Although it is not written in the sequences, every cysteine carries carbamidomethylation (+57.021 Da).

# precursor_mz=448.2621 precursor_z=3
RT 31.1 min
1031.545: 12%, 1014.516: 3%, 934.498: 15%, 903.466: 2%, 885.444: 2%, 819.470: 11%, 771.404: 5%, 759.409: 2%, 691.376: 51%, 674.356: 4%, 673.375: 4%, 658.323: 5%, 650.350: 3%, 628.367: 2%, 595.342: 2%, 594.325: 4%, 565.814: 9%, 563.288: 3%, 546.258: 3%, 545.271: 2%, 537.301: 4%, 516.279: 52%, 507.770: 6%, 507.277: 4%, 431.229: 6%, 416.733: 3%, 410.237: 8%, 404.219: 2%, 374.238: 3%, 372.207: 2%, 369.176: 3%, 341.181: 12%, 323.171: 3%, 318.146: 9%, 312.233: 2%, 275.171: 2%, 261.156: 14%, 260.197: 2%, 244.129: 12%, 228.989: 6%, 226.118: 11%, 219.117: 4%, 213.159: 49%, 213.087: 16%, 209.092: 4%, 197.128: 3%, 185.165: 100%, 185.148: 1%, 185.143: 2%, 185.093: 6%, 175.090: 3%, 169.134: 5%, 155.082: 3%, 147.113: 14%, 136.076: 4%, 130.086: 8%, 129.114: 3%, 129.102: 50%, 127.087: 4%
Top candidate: VIVPDKPGYLNK
Conf.: confident, 99%
Precursor mass error: -0.9 ppm
Intensity explained: 85%
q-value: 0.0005
Labelled peaks: 147.113 [y1] | 261.156 [y2] | 374.238 [y3] | 537.301 [y4] | 594.325 [y5] | 691.376 [y6] | 819.470 [y7] | 410.237 [y7^2+] | 934.498 [y8] | 1031.545 [y9] | 516.279 [y9^2+] | 565.814 [y10^2+] | 213.159 [b2] | 129.102 [y1-18] | 130.086 [y1-17] | 244.129 [y2-17] | 674.356 [y6-17] | 1014.516 [y9-17] | 507.277 [y9-18^2+] | 507.770 [y9-17^2+] | 185.165 [a2] | 127.087 [int PG-28] | 155.082 [int PG] | 169.134 [int VP-28] | 185.093 [int PD-28] | 197.128 [int VP] | 213.087 [int PD] | 318.146 [int PGY] | 341.181 [int PDK] | 431.229 [int PGYL] | 545.271 [int PGYLN] | 136.076 [immonium Y]

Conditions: The proteins underwent trypsin digestion. Run on Orbitrap Exploris 480, fragmented with HCD.